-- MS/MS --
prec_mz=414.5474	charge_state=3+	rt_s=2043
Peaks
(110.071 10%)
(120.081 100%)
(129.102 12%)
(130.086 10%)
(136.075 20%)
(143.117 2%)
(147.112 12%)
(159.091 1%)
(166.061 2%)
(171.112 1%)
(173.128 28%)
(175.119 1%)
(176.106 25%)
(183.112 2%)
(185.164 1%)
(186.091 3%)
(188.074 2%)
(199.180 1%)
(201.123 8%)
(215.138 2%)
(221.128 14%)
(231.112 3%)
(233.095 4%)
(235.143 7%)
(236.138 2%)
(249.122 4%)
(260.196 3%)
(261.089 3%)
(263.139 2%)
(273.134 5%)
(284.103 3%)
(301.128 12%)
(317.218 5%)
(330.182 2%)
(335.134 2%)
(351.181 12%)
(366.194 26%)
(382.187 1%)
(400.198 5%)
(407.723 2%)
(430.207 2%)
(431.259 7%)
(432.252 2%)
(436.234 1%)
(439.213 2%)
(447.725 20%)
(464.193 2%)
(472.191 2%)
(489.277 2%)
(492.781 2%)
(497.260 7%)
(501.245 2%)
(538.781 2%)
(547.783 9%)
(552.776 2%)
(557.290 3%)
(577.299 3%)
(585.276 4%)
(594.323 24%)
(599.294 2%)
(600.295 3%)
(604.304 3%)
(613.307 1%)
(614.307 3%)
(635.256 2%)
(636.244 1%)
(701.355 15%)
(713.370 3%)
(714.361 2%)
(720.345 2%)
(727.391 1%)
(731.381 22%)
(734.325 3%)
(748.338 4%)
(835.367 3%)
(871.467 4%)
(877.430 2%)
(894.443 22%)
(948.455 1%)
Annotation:
110.071: H immonium
120.081: F immonium
129.102: y1-H2O
130.086: y1-NH3
136.075: Y immonium
143.117: internal GL-CO
147.112: y1
171.112: internal GL
173.128: internal TV-CO
183.112: internal TV-H2O
201.123: internal TV
221.128: a2
231.112: b2-H2O
235.143: internal VY-CO
249.122: b2
260.196: y2
263.139: internal VY
273.134: internal YH-CO
301.128: internal YH
317.218: y3
330.182: b3-H2O
335.134: internal YNG
366.194: y6++
400.198: internal VYH
431.259: y4
439.213: y7-NH3++
447.725: y7++
464.193: internal YHY
472.191: internal HYNG
497.260: y8++
501.245: internal TVYH
538.781: y9-H2O++
547.783: y9++
577.299: y5-NH3
594.323: y5
714.361: y6-NH3
731.381: y6
894.443: y7
Interpretation: FTVYHYNGLK, probability 99%
Bond coverage: 9 of 9

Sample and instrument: The sample was taken from Homo sapiens. The technique used to fragment the peptides was HCD.